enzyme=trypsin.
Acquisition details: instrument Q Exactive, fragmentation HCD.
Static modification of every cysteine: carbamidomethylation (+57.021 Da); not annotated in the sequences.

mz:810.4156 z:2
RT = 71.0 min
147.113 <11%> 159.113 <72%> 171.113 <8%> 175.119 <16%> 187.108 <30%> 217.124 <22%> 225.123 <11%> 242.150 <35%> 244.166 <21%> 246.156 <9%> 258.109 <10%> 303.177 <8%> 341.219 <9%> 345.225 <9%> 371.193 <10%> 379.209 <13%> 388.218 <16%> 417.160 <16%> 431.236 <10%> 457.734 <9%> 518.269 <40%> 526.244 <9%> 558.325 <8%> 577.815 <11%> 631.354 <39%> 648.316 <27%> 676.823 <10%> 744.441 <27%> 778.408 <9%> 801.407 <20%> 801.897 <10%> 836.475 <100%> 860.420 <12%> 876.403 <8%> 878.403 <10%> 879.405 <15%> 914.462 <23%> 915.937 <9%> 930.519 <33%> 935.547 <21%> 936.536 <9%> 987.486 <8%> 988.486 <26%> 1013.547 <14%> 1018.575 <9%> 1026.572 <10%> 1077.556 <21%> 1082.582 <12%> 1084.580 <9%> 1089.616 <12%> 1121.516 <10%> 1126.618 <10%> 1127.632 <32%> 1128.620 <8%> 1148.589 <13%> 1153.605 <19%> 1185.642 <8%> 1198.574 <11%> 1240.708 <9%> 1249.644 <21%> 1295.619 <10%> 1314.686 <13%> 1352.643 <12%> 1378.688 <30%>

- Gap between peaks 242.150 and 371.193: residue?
  Measured gap 129.043 versus residue mass 129.043: a match to glutamate (E).

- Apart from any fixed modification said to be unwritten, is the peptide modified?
  The answer is yes: oxidation on M6.

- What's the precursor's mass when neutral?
  Taking the proton mass 1.00728 off the m/z and then multiplying by 2 gives 1618.817 Da.

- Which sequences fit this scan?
  LQETAM(+15.99)WLLSQQR
Certainty: 99%

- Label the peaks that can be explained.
  175.119 y1, 303.177 y2, 431.236 y3, 518.269 y4, 631.354 y5, 744.441 y6, 930.519 y7, 1077.556 y8, 1148.589 y9, 1249.644 y10, 1378.688 y11, 242.150 b2, 371.193 b3, 876.403 b7, 1185.642 y10-CH4SO, 1314.686 y11-CH4SO, 225.123 b2-NH3, 801.407 precursor-H2O 2+, 801.897 precursor-NH3 2+

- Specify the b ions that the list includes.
  b2, b3 and b7.